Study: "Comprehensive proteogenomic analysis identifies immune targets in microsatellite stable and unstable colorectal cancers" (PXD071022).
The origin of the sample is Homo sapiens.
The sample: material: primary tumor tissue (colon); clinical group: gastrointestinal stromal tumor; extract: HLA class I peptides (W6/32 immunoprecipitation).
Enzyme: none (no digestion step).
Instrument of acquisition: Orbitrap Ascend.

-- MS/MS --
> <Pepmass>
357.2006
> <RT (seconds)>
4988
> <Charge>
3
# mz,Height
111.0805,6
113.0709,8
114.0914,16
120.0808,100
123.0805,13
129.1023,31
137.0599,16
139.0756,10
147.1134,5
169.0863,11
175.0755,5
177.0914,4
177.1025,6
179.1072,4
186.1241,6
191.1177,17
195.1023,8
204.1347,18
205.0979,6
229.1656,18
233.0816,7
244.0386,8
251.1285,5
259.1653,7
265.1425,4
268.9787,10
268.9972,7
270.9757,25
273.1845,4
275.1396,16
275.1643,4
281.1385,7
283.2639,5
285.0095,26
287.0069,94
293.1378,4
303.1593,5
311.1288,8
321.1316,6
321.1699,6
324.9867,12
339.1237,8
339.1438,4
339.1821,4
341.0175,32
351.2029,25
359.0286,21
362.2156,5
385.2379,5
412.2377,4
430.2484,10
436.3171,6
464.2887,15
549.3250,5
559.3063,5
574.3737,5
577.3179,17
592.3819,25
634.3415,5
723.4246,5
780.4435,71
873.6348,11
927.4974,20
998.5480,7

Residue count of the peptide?
The peptide has 10 residues.

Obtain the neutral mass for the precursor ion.
1068.580 Da, obtained as 3 × (m/z − 1.00728).

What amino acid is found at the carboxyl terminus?
Lysine (K)

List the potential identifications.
{"AAFGMKLFGK": "99%"}

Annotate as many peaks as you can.
120.08 -> immonium F, 780.44 -> y7+, 129.10 -> y1-H2O+, 351.20 -> y3+, 592.38 -> y5+, 204.13 -> y2+, 464.29 -> y4+, 430.25 -> internal GMKL, 998.55 -> y9+, 186.12 -> y2-H2O+, 362.22 -> y6++, 723.42 -> y6+, 147.11 -> y1+

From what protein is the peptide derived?
Sodium channel protein type 7 subunit alpha (SCN7A, Q01118), residues 642 to 651.

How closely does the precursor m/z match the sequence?
+0.9 ppm, based on a calculated m/z of 357.2003.

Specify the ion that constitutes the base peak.
The peak at m/z 120.0808 is the ion immonium F, which here means the immonium ion of phenylalanine.